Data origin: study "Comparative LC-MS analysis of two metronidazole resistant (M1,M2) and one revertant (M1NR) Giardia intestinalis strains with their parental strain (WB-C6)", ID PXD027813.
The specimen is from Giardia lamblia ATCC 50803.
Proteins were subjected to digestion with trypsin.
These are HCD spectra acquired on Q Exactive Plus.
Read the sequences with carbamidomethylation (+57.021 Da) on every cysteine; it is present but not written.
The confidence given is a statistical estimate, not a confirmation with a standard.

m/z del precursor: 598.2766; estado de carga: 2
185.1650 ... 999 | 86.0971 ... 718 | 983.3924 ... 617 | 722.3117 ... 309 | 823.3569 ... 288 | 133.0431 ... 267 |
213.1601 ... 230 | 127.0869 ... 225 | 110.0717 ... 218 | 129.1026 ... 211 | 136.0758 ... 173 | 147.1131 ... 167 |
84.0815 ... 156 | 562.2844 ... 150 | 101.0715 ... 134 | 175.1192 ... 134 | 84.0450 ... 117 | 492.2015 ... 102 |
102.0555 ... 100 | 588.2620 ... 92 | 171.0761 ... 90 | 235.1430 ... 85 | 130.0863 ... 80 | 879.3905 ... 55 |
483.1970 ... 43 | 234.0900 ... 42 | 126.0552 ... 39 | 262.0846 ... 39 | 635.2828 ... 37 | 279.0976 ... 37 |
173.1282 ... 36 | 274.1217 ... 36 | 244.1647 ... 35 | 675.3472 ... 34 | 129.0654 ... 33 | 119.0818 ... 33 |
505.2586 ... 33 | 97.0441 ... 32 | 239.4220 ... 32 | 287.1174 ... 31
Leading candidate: VICTCGGTAEK (99%)
Modifications: only the fixed ones | Precursor mass error: +1.1 ppm | Explained intensity: 75% | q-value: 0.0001 | Species: Giardia intestinalis | Measured neutral mass: 1194.539 Da | Stretches of unproven order: V1-I2, G7-E10
Fragment ions: y1 147.1131 | y5 505.2586 | y6 562.2844 | y7 722.3117 | y8 823.3569 | y9 983.3924 | y9^2+ 492.2015 | b2 213.1601 | y1-H2O 129.1026 | y1-NH3 130.0863 | y9-H2O^2+ 483.1970 | a2 185.1650 | internal-CT-CO 234.0900 | internal-CT 262.0846 | internal-IC 274.1217 | E-H2O immonium 84.0450 | K-NH3 immonium 84.0815 | L/I immonium 86.0971 | E immonium 102.0555 | C(cam) immonium 133.0431